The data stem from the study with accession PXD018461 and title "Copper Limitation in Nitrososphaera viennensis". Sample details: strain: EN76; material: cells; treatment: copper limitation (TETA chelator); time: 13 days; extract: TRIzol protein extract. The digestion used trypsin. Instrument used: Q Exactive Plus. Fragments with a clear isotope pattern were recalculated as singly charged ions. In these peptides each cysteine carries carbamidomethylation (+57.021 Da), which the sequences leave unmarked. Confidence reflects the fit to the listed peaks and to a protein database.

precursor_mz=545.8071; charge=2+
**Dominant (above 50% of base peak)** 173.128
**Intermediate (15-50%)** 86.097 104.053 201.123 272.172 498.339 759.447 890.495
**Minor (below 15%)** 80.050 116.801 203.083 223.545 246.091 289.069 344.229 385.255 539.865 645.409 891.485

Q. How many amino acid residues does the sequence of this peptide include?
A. It has 9 residues.

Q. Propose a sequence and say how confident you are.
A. SIMNFLLPR
Confidence: 0.99

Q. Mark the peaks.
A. 272.17 y2 +PR, 385.26 y3 +L, 498.34 y4 +L, 645.41 y5 +F, 759.45 y6 +N, 890.50 y7 +M, 201.12 b2 +SI, 173.13 a2, 246.09 MN internal, 86.10 Imm-L/I, 104.05 Imm-M

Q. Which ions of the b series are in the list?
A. b2.

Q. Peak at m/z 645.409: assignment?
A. m/z 645.409 = y5; the last 5 residues (FLLPR), charge 1+.

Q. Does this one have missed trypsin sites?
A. None present.